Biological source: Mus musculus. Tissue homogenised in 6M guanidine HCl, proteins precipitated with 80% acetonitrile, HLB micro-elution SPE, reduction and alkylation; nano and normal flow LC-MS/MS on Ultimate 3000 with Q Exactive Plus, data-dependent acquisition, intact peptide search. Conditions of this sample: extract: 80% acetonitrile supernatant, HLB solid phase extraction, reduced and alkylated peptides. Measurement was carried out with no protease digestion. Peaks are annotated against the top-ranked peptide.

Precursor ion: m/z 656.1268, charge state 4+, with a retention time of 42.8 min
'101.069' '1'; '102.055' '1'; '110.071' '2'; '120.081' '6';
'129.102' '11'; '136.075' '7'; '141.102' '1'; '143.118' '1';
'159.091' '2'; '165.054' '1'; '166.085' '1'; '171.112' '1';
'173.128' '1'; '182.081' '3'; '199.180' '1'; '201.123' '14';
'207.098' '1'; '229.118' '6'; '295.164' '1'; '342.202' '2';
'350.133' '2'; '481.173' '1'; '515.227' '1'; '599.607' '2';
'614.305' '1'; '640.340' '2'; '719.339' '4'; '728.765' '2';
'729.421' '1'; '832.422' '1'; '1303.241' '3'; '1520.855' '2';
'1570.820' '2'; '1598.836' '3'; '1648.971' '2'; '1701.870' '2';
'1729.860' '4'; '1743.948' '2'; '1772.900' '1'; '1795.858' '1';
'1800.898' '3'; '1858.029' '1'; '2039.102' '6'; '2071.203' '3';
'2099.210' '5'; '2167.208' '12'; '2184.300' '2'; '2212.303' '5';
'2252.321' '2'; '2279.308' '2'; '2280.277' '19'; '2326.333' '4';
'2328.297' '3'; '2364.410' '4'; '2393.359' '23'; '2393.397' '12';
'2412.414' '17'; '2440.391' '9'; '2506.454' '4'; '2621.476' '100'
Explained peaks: imm(E) (102.055), imm(F) (120.081), imm(Y) (136.075), y1 (182.081), a2 (201.123), b2 (229.118), y2 (295.164), b3 (342.202), y11^2 (640.340), y13 (1520.855), y14 (1648.971), y17 (2039.102), y18 (2167.208), y19 (2280.277), y20 (2393.359), a21 (2412.414), b21 (2440.391), y21 (2506.454), precursor (2621.476)
Putative peptide: DIILKNFEKLKKPRGETKGMIY (high, 90%)
Intensity explained: 69%
Protein match: Proteasome activator complex subunit 1 (Psme1, P97371)
Organism: Mus musculus
Neutral mass: 2620.478 Da
Order not shown by the fragments: N6-E8, L10-K11, K12-M20